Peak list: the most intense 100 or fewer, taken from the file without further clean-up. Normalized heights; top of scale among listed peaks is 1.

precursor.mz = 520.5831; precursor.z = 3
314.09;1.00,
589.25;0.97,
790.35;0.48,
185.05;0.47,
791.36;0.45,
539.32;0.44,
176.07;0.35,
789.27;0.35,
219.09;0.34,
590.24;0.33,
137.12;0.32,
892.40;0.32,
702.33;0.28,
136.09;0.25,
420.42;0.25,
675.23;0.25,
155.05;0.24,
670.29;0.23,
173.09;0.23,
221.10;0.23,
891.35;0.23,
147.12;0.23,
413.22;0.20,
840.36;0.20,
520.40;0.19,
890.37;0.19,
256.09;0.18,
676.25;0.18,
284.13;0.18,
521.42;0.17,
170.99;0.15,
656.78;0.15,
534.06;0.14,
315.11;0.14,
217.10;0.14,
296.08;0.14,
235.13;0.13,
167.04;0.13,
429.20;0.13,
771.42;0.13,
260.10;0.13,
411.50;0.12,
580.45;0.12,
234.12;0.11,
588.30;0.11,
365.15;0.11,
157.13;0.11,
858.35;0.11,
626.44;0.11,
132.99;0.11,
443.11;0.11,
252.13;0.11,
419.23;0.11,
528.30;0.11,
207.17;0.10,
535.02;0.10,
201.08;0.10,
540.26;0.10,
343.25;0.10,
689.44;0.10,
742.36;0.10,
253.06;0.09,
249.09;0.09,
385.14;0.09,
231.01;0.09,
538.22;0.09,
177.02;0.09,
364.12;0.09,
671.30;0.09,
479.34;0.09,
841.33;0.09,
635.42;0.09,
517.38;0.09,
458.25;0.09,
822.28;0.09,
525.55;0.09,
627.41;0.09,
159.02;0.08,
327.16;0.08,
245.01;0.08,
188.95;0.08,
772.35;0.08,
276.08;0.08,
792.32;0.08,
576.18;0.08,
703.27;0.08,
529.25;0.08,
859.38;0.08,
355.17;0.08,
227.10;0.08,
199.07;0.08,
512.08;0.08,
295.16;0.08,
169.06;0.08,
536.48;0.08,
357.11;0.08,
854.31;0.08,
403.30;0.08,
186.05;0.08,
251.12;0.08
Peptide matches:
1) K[+8.0142]PASFMTSIC[+57.0215]DER[+10.0083]	secure, 99%
Mods: a heavy SILAC label on K1, carbamidomethylation on C10 and a heavy SILAC label on R13
Share of listed intensity explained: 34%
Bonds covered: 9 of 12
Species: Homo sapiens
Residues the ladder does not order: K1-P2, A3-F5
Peak labels: y1+ at 185.05, y2+ at 314.09, y3+ at 429.20, y4+ at 589.25, y4++ at 295.16, y5+ at 702.33, y6+ at 789.27, y7+ at 890.37, b2+ at 234.12, b5+ at 539.32, b6+ at 670.29, b7+ at 771.42, b8+ at 858.35, y1-H2O+ at 167.04, y2-H2O+ at 296.08, b2-NH3+ at 217.10, b5+ 13C at 540.26, y4+ 13C at 590.24, b6+ 13C at 671.30, y5+ 13C at 703.27, b7+ 13C at 772.35

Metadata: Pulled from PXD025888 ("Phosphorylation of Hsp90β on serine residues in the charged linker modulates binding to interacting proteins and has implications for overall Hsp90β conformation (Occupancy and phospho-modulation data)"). Material from Homo sapiens was analysed. Instrument used: Orbitrap Fusion. Low-resolution MS/MS; allow 0.5 m/z on fragment masses.